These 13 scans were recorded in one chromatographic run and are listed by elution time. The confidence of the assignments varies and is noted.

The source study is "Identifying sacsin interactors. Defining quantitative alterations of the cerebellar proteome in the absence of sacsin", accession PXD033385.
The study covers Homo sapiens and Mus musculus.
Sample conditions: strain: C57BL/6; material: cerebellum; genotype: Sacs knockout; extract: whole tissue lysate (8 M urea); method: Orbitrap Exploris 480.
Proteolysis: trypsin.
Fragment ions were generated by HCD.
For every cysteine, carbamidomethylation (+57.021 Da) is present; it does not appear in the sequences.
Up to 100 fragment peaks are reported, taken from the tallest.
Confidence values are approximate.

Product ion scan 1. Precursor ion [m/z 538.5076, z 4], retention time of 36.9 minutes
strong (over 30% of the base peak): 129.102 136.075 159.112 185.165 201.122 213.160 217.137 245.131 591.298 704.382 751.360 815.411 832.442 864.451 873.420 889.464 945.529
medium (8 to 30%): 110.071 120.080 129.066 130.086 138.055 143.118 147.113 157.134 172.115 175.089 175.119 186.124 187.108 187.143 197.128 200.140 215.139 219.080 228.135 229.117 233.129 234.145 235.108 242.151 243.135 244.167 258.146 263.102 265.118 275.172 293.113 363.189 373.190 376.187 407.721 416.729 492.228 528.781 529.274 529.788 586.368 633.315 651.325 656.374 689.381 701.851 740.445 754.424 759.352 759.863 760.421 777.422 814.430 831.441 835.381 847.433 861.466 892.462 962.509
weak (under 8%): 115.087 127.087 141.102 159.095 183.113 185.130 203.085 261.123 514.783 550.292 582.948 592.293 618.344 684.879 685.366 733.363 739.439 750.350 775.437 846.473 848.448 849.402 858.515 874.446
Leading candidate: YEIDLDTSDHAHLEHISR
Probability: 0.99
Precursor error: -0.7 ppm; Bonds covered: 9 of 17; Species: Mus musculus; Residues whose order the peaks leave open: Y1-E2, D4-L5, S8-D9, A11-H12, L13-S17
Ions assigned: 175.12 is y1 | 754.42 is y6 | 962.51 is y8 | 550.29 is y9++ | 651.33 is y11++ | 701.85 is y12++ | 759.35 is y13++ | 873.42 is y15++ | 293.11 is b2 | 874.45 is y7-NH3 | 750.35 is y13-H2O++ | 265.12 is a2 | 110.07 is immonium H | 136.08 is immonium Y
Probable second peptide in the scan: MLQLVEESK [z=2] - 147.11 is y1 | 234.15 is y2 | 245.13 is b2 | 363.19 is y3 | 373.19 is b3 | 492.23 is y4 | 591.30 is y5 | 704.38 is y6 | 832.44 is y7 | 945.53 is y8

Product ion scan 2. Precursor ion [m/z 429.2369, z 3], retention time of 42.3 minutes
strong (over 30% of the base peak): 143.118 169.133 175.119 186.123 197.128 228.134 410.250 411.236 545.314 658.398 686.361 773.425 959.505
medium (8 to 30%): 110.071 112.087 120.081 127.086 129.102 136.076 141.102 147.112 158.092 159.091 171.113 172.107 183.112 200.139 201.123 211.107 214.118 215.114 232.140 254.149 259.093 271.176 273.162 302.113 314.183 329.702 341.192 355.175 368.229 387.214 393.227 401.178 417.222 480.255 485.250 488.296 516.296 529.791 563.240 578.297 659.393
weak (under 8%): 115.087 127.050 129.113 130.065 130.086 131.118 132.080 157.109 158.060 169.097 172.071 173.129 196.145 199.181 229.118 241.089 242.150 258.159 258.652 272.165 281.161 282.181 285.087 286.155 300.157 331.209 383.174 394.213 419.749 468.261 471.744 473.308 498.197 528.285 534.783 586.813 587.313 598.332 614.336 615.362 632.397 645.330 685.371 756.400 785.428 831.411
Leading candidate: LNVWDIGGQRK
Probability: 0.99
Precursor error: -3.9 ppm; Bonds covered: 8 of 10; Residues whose order the peaks leave open: G8-R10
Ions assigned: 147.11 is y1 | 488.30 is y4 | 545.31 is y5 | 273.16 is y5++ | 658.40 is y6 | 329.70 is y6++ | 773.43 is y7 | 387.21 is y7++ | 959.51 is y8 | 480.26 is y8++ | 529.79 is y9++ | 586.81 is y10++ | 228.13 is b2 | 129.10 is y1-H2O | 130.09 is y1-NH3 | 528.29 is y5-NH3 | 756.40 is y7-NH3 | 471.74 is y8-NH3++ | 578.30 is y10-NH3++ | 211.11 is b2-NH3 | 200.14 is a2 | 401.18 is internal VWD | 112.09 is immonium R-NH3 | 129.11 is immonium R | 159.09 is immonium W | 587.31 is y10++ isotope

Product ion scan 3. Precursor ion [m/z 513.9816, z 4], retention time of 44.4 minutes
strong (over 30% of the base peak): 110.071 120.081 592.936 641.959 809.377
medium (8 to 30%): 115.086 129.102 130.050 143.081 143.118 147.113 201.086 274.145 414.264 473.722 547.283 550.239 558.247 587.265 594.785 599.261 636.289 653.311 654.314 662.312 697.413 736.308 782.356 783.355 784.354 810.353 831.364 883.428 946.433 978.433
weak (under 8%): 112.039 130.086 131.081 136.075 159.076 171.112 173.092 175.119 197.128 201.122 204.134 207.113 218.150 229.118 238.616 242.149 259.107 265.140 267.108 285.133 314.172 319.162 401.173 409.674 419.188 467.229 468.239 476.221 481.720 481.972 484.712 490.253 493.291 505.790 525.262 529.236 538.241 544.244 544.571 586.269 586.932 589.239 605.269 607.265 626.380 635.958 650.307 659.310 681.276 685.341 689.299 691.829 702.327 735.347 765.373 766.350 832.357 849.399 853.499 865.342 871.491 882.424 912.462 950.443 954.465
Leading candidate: (ac)-SFGRDMELEHFDERDK
Probability: 0.99
Precursor error: -1.7 ppm; Bonds covered: 11 of 15; Residues whose order the peaks leave open: G3-D5, E13-D15
Ions assigned: 147.11 is y1 | 547.28 is y4 | 274.15 is y4++ | 662.31 is y5 | 809.38 is y6 | 946.43 is y7 | 473.72 is y7++ | 538.24 is y8++ | 594.79 is y9++ | 659.31 is y10++ | 592.94 is y14+++ | 641.96 is y15+++ | 481.72 is y15++++ | 130.05 is b1 | 605.27 is b5 | 736.31 is b6 | 865.34 is b7 | 978.43 is b8 | 129.10 is y1-H2O | 130.09 is y1-NH3 | 265.14 is y4-H2O++ | 529.24 is y8-H2O++ | 586.27 is y9-NH3++ | 650.31 is y10-H2O++ | 259.11 is b2-H2O | 950.44 is a8 | 267.11 is internal EH | 285.13 is internal HF | 476.22 is internal FGRD | 110.07 is immonium H | 120.08 is immonium F | 481.97 is y15++++ isotope

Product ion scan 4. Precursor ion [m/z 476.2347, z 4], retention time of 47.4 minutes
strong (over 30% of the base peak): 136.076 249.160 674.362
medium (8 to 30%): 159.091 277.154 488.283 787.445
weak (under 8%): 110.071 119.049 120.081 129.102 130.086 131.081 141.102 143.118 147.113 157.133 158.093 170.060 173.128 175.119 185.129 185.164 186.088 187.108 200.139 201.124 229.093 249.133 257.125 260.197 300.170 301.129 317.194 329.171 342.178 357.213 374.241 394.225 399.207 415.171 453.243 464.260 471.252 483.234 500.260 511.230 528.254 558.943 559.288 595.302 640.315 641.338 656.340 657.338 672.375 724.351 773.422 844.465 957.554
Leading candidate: DLHRQFPFHEMFAAR
Probability: 0.90
Precursor error: -3.1 ppm; Bonds covered: 6 of 14; Residues whose order the peaks leave open: D1-F6, P7-H9
Ions assigned: 175.12 is y1 | 317.19 is y3 | 464.26 is y4 | 595.30 is y5 | 724.35 is y6 | 399.21 is b6++ | 158.09 is y1-NH3 | 300.17 is y3-NH3 | 201.12 is a2 | 110.07 is immonium H | 120.08 is immonium F
Probable second peptide in the scan: YLWNNIK [z=2] - 147.11 is y1 | 260.20 is y2 | 277.15 is b2 | 374.24 is y3 | 488.28 is y4 | 674.36 is y5 | 787.45 is y6

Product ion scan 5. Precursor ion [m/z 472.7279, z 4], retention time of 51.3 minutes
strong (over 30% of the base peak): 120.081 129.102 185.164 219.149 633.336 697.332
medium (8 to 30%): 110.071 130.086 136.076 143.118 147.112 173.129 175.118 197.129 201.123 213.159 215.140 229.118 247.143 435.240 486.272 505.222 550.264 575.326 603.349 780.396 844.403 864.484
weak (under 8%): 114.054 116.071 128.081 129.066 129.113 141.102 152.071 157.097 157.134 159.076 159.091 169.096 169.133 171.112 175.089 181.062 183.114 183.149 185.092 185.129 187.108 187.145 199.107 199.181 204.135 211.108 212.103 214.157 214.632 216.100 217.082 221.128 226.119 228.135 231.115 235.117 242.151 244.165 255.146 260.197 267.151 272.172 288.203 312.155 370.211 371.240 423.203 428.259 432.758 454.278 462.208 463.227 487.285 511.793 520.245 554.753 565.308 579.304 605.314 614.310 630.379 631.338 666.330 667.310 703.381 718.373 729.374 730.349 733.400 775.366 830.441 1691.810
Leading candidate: KFEDFLVSM(ox)ENNRDK
Probability: 0.90
Precursor error: -0.4 ppm; Bonds covered: 6 of 14; Species: Mus musculus; Residues whose order the peaks leave open: K1-D4, S8-M9, E10-D14
Ions assigned: 147.11 is y1 | 775.37 is y6 | 505.22 is y8++ | 554.75 is y9++ | 520.25 is b4 | 667.31 is b5 | 780.40 is b6 | 129.10 is y1-H2O | 130.09 is y1-NH3 | 120.08 is immonium F | 129.11 is immonium R

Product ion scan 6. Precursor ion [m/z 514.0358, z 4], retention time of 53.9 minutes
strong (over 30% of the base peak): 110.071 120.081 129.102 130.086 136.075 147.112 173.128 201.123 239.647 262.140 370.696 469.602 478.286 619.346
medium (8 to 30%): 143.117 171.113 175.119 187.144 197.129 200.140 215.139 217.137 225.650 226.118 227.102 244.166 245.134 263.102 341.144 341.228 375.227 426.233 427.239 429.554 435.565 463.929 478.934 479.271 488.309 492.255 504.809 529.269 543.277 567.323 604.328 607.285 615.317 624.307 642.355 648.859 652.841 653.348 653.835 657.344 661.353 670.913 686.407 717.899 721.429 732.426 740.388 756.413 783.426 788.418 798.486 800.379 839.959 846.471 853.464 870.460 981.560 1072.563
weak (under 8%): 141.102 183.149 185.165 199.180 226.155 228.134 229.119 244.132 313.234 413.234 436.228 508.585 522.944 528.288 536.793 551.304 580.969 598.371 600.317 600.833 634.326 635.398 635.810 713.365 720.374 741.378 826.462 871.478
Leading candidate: RIAHFDLKPENIMLLDK
Probability: 0.99
Precursor error: -2.4 ppm; Bonds covered: 12 of 16; Residues whose order the peaks leave open: R1-A3, F5-D6, P9-E10
Ions assigned: 147.11 is y1 | 262.14 is y2 | 375.23 is y3 | 488.31 is y4 | 619.35 is y5 | 732.43 is y6 | 846.47 is y7 | 1072.56 is y9 | 536.79 is y9++ | 600.83 is y10++ | 788.42 is y13++ | 341.23 is b3 | 478.29 is b4 | 239.65 is b4++ | 740.39 is b6 | 370.70 is b6++ | 853.46 is b7 | 427.24 is b7++ | 981.56 is b8 | 604.33 is b10++ | 661.35 is b11++ | 717.90 is b12++ | 478.93 is b12+++ | 783.43 is b13++ | 839.96 is b14++ | 129.10 is y1-H2O | 130.09 is y1-NH3 | 244.13 is y2-H2O | 648.86 is y11-NH3++ | 652.84 is b11-NH3++ | 313.23 is a3 | 200.14 is internal NI-CO | 201.12 is internal DL-CO | 226.16 is internal KP | 227.10 is internal PE | 228.13 is internal NI | 229.12 is internal DL | 263.10 is internal FD | 341.14 is internal PEN | 110.07 is immonium H | 120.08 is immonium F

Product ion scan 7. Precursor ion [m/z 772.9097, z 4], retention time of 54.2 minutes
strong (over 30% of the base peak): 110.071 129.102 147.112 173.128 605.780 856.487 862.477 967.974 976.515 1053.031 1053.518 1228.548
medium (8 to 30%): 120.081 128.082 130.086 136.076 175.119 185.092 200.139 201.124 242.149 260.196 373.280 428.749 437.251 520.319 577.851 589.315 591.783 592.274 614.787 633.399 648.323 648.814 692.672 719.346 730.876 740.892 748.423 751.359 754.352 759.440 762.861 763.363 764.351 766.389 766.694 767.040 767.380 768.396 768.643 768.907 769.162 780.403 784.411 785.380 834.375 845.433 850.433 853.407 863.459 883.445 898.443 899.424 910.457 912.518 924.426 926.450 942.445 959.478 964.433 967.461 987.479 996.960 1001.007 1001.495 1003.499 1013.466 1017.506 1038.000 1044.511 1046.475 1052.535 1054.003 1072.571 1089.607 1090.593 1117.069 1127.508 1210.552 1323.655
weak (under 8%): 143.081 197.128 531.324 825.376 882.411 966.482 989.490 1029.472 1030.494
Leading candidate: ELREQLAQQQVHVEMDVAKPDLTAALR
Probability: 0.90
Precursor error: -1.2 ppm; Bonds covered: 10 of 26; Species: Mus musculus; Residues whose order the peaks leave open: E1-V11, V13-M15, D21-L22, T23-L26
Ions assigned: 175.12 is y1 | 531.32 is y5 | 759.44 is y7 | 856.49 is y8 | 428.75 is y8++ | 577.85 is y11++ | 589.32 is y16+++ | 730.88 is b12++ | 910.46 is b15++ | 967.97 is b16++ | 1017.51 is b17++ | 1053.03 is b18++ | 1117.07 is b19++ | 1052.54 is y19-NH3++ | 1044.51 is b18-NH3++ | 768.40 is precursor-H2O++++ | 768.64 is precursor-NH3++++ | 110.07 is immonium H

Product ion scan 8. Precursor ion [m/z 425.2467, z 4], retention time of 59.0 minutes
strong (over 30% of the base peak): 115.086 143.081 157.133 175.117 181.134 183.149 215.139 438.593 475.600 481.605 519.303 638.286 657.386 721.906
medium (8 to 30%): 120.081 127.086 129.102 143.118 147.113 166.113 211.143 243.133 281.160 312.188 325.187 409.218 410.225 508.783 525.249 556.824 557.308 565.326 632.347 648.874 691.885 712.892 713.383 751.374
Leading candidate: AALEALLGRLETERR
Probability: 0.99
Precursor error: -0.4 ppm; Bonds covered: 8 of 14; Species: Mus musculus; Residues whose order the peaks leave open: A5-L6, G8-E11, T12-E13
Ions assigned: 175.12 is y1 | 166.11 is y2++ | 281.16 is y4++ | 508.78 is y8++ | 565.33 is y9++ | 657.39 is y11++ | 438.59 is y11+++ | 721.91 is y12++ | 481.61 is y12+++ | 519.30 is y13+++ | 143.08 is b2 | 648.87 is y11-NH3++ | 115.09 is a2 | 215.14 is internal LE-CO | 243.13 is internal LE

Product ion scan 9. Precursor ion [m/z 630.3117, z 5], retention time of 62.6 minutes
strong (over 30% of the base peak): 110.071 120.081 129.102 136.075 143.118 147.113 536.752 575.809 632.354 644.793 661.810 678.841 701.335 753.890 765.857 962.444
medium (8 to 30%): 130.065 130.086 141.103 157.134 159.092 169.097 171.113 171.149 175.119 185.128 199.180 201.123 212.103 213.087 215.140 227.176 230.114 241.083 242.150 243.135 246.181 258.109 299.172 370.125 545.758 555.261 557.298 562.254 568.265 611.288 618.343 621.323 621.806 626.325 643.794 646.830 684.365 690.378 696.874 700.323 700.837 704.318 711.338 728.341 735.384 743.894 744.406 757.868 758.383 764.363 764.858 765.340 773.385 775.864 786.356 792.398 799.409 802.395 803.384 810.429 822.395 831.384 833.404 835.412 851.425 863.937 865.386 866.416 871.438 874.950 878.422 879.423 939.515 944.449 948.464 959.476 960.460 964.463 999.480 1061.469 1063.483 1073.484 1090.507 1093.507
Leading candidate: LRTM(ox)LITHMQDLQEVTQDLHYENFR
Probability: 0.55
Other candidates: LRTMLITHM(ox)QDLQEVTQDLHYENFR (0.45)
Ions assigned for the first candidate: 175.12 is y1 | 728.34 is y5 | 865.39 is y6 | 1093.51 is y8 | 611.29 is y9++ | 661.81 is y10++ | 711.34 is y11++ | 775.86 is y12++ | 557.30 is b9++ | 621.32 is b10++ | 678.84 is b11++ | 735.38 is b12++ | 799.41 is b13++ | 863.94 is b14++ | 960.46 is y7-H2O | 831.38 is y13-NH3++ | 110.07 is immonium H | 120.08 is immonium F | 136.08 is immonium Y

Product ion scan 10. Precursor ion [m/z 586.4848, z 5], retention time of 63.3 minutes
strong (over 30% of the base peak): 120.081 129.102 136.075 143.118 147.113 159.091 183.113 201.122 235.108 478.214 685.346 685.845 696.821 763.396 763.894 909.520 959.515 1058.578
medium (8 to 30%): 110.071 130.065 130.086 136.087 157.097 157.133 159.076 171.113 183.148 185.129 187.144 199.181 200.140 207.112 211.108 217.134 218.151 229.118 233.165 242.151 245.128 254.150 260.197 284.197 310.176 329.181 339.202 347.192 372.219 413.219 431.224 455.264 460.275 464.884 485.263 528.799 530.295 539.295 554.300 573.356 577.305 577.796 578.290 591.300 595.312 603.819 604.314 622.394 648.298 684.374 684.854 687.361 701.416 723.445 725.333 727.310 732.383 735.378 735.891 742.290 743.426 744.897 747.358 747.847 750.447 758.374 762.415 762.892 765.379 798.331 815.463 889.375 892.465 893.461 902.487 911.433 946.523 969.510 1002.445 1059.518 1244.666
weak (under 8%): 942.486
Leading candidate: LIKDDFLQQNGYTPYDRFCPFYK
Probability: 0.90
Precursor error: -2.6 ppm; Bonds covered: 7 of 22; Residues whose order the peaks leave open: L1-F6, L7-Y12, Y15-C19, P20-F21
Ions assigned: 147.11 is y1 | 310.18 is y2 | 554.30 is y4 | 648.30 is y9++ | 696.82 is y10++ | 464.88 is y10+++ | 747.36 is y11++ | 732.38 is b6 | 129.10 is y1-H2O | 130.09 is y1-NH3 | 199.18 is a2 | 120.08 is immonium F | 136.08 is immonium Y

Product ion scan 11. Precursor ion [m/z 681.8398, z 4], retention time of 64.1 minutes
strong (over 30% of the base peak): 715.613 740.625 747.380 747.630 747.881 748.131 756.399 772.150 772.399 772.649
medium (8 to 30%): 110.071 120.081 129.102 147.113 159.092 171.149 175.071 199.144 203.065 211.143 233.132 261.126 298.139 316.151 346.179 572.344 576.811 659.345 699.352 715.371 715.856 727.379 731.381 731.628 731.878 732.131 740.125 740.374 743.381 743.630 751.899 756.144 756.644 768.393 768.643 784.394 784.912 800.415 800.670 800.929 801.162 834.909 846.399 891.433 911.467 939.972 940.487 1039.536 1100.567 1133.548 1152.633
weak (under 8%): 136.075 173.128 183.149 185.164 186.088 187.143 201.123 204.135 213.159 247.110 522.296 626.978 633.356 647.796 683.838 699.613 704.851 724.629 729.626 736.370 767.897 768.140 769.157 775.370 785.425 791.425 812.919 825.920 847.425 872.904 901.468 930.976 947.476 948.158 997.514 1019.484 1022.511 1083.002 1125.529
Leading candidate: VVM(ox)ITGDNPLTACHVAQELHFIDK
Probability: 0.90
Precursor error: -4.0 ppm; Bonds covered: 11 of 23; Residues whose order the peaks leave open: T5-N8, P9-L10, A12-V15, A16-Q17, E18-L19, F21-D23
Ions assigned: 147.11 is y1 | 522.30 is y4 | 659.35 is y5 | 901.47 is y7 | 1100.57 is y9 | 784.39 is y13++ | 834.91 is y14++ | 939.97 is y16++ | 626.98 is y16+++ | 1133.55 is y20++ | 199.14 is b2 | 346.18 is b3 | 846.40 is b8 | 129.10 is y1-H2O | 775.37 is y13-H2O++ | 825.92 is y14-H2O++ | 930.98 is y16-H2O++ | 171.15 is a2 | 110.07 is immonium H | 120.08 is immonium F

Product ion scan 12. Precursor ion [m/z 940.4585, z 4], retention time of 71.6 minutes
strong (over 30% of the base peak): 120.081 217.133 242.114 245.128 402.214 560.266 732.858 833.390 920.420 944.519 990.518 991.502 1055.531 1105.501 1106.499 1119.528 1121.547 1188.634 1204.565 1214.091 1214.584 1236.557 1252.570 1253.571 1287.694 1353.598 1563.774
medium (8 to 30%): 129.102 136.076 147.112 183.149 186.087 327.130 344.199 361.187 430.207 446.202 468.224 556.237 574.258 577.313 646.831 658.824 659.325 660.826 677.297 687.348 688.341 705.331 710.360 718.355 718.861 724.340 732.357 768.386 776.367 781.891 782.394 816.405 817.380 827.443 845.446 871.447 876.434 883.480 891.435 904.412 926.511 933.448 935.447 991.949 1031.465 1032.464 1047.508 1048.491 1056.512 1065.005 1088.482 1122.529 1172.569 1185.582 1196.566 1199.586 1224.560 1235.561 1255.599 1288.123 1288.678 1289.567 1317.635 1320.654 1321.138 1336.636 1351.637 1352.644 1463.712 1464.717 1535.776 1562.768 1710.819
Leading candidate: KIGYNPATVPFVPISGWHGDNM(ox)LEPSPNM(ox)PWFK
Probability: 0.90
Precursor error: -0.3 ppm; Bonds covered: 10 of 32; Residues whose order the peaks leave open: K1-T8, P10-F11, P13-M22, L23-E24, P25-S26, P27-N28, P30-F32
Ions assigned: 147.11 is y1 | 577.31 is y4 | 724.34 is y5 | 935.45 is y7 | 468.22 is y7++ | 1119.53 is y9 | 560.27 is y9++ | 1236.56 is y21++ | 845.45 is b8 | 944.52 is b9 | 1188.63 is b11 | 1287.69 is b12 | 1199.59 is b22++ | 1320.65 is b24++ | 129.10 is y1-H2O | 871.45 is y7-CH4SO | 1055.53 is y9-CH4SO | 1204.57 is y21-CH4SO++ | 827.44 is b8-H2O | 926.51 is b9-H2O | 344.20 is internal VPF | 446.20 is internal YNPA | 120.08 is immonium F | 136.08 is immonium Y

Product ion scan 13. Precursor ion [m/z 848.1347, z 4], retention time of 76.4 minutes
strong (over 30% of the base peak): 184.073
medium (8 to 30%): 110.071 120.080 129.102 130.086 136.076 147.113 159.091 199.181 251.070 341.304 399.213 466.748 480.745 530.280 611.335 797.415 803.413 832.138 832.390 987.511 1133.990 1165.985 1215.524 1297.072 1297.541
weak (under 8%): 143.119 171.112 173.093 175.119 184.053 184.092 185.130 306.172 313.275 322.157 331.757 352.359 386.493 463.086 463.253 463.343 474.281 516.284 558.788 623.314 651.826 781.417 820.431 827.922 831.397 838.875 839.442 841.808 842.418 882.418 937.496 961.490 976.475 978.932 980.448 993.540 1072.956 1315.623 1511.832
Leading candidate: RAFVHWYVGEGMEEGEFSEAREDM(ox)AALEK
Probability: 0.80
Other candidates: RAFVHWYVGEGM(ox)EEGEFSEAREDMAALEK (0.10)
Ions assigned for the first candidate: 147.11 is y1 | 978.93 is y17++ | 1072.96 is y19++ | 1165.99 is y21++ | 1215.52 is y22++ | 1297.07 is y23++ | 474.28 is b4 | 611.34 is b5 | 306.17 is b5++ | 797.42 is b6 | 399.21 is b6++ | 480.75 is b7++ | 530.28 is b8++ | 558.79 is b9++ | 623.31 is b10++ | 651.83 is b11++ | 129.10 is y1-H2O | 130.09 is y1-NH3 | 1133.99 is y21-CH4SO++ | 832.14 is precursor-CH4SO++++ | 185.13 is internal AL | 110.07 is immonium H | 120.08 is immonium F | 136.08 is immonium Y | 159.09 is immonium W | 832.39 is precursor-CH4SO++++ isotope